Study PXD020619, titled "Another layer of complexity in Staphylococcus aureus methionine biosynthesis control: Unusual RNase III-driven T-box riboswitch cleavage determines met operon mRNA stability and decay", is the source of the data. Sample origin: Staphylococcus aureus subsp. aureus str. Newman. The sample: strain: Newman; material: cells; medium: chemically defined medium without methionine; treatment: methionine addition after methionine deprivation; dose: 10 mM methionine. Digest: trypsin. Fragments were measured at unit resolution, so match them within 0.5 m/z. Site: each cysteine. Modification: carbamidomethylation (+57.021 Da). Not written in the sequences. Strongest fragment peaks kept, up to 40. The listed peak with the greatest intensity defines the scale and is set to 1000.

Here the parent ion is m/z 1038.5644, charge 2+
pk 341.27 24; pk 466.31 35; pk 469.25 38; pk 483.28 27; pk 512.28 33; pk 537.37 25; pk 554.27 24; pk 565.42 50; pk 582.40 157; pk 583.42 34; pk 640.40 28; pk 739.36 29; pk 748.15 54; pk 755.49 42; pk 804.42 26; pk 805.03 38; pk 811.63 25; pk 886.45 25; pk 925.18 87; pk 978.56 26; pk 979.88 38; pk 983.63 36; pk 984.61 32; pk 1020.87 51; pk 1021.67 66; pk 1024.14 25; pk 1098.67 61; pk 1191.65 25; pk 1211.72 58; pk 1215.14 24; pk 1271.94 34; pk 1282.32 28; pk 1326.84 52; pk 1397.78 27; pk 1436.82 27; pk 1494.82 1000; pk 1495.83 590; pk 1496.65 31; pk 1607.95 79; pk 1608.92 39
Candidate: VQLQIPADLDEDVQLTLR(+10.01)
Chance of being right: 99%
Error: +0.2 ppm | Matched intensity: 80% | Backbone bonds with an ion: 11 of 17 | Protein: D-alanine--D-alanine ligase (ddl, A6QIS7) | Location: 257-274 | Species: Staphylococcus aureus | Residues the ladder does not order: V1-Q2, E11-V13, L15-R18
Interpreted peaks: 341.27 b3+, 469.25 b4+, 512.28 y4+, 565.42 b5-NH3+, 582.40 b5+, 583.42 b5+ isotope, 640.40 y5+, 748.15 y13++, 804.42 y14++, 925.18 y16++, 978.56 b9+, 983.63 y8+, 1098.67 y9+, 1211.72 y10+, 1326.84 y11+, 1397.78 y12+, 1436.82 b13+, 1494.82 y13+, 1495.83 y13+ isotope, 1607.95 y14+, 1608.92 y14+ isotope